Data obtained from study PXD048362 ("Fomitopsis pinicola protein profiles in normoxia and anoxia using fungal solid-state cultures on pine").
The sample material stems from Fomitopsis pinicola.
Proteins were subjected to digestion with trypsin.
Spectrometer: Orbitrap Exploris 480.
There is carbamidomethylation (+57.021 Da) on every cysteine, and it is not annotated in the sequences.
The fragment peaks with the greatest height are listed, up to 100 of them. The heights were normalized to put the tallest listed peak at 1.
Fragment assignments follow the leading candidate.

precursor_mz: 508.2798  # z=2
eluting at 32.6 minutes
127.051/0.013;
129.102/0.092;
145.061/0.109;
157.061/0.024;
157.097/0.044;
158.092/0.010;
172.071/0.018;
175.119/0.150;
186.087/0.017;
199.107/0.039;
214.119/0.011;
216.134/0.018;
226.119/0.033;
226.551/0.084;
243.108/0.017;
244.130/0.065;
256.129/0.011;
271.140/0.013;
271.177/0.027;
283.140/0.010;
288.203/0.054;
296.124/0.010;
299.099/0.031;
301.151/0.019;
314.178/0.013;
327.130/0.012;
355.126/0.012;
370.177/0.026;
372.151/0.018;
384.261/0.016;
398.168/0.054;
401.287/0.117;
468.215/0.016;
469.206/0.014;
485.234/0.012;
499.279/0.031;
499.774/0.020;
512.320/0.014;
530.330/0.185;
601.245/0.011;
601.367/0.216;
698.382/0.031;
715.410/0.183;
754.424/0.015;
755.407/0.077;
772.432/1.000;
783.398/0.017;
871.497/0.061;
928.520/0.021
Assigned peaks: [(127.051, "b2-H2O"), (129.102, "GV-CO internal"), (145.061, "b2"), (157.097, "GV internal"), (158.092, "y1-NH3"), (172.071, "GN internal"), (175.119, "y1"), (186.087, "NA internal"), (214.119, "GVG internal"), (216.134, "a3"), (226.119, "b3-H2O"), (243.108, "GNA internal"), (244.130, "b3"), (271.140, "VGN internal"), (271.177, "y2-NH3"), (283.140, "b4-H2O"), (288.203, "y2"), (301.151, "b4"), (372.151, "GNAE internal"), (384.261, "y3-NH3"), (398.168, "b5-NH3"), (401.287, "y3"), (468.215, "b6-H2O"), (469.206, "b6-NH3"), (499.279, "precursor-H2O++"), (512.320, "y4-H2O"), (530.330, "y4"), (601.367, "y5"), (698.382, "y6-NH3"), (715.410, "y6"), (754.424, "y7-H2O"), (755.407, "y7-NH3"), (772.432, "y7"), (871.497, "y8"), (928.520, "y9")]
Best match: SGVGNAELLR [firm]
Chemical formula: C42H74N14O15 | Error: -0.7 ppm | Intensity explained: 90% | Observed mass: 1014.545 Da | Order taken from the database: none